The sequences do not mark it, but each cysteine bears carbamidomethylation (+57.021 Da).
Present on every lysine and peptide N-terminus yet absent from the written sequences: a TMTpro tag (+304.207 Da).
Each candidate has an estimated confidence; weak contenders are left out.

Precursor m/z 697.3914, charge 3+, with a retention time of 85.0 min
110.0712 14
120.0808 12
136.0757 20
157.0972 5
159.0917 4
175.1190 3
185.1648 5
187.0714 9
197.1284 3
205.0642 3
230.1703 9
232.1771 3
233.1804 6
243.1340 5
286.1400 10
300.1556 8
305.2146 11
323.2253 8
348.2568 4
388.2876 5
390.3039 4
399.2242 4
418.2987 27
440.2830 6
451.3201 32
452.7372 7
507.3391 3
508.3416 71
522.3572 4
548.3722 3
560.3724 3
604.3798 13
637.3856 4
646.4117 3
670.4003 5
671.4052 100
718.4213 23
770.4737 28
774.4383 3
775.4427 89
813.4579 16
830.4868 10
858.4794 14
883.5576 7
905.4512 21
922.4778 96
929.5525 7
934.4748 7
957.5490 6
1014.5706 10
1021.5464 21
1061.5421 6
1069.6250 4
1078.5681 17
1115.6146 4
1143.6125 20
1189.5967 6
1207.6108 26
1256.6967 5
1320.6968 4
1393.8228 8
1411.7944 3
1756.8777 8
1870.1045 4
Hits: {"IWNGM(ox)VGELVYGK": "almost certain, 99%"}
Modified residues: oxidation on M5; Explained intensity: 80%; Observed mass: 2089.152 Da; Order not shown by the fragments: none
Assignments:
imm Y 136.0757
int. VG 157.0972
imm W 159.0917
int. GE 187.0714
int. GM(ox) 205.0642
int. EL 243.1340
int. VGE 286.1400
int. GEL 300.1556
tag ion 305.2146
a1 390.3039
int. VGEL 399.2242
b1 418.2987
y1 451.3201
y2 508.3416
b2 604.3798
y3 671.4052
b3 718.4213
y4 770.4737
b4 775.4427
b5-CH4SO 858.4794
y5 883.5576
b5-NH3 905.4512
b5 922.4778
b6-CH4SO 957.5490
b7-CH4SO 1014.5706
b6 1021.5464
b7-NH3 1061.5421
y7 1069.6250
b7 1078.5681
b8-CH4SO 1143.6125
b8-H2O 1189.5967
b8 1207.6108
b9-CH4SO 1256.6967
b9 1320.6968

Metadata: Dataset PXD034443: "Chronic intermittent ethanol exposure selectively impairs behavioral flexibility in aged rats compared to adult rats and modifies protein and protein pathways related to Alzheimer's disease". The material is from Rattus norvegicus. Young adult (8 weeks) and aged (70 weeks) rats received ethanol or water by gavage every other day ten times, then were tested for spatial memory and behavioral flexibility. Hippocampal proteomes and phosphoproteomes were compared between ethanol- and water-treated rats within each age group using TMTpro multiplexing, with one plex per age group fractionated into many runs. Sample conditions: material: hippocampus; time: aged (70 weeks old at start); tmt mix: ethanol gavage and water gavage rats; fraction: 18. The protein sample was treated with trypsin for digestion. Data were collected on Q Exactive HF.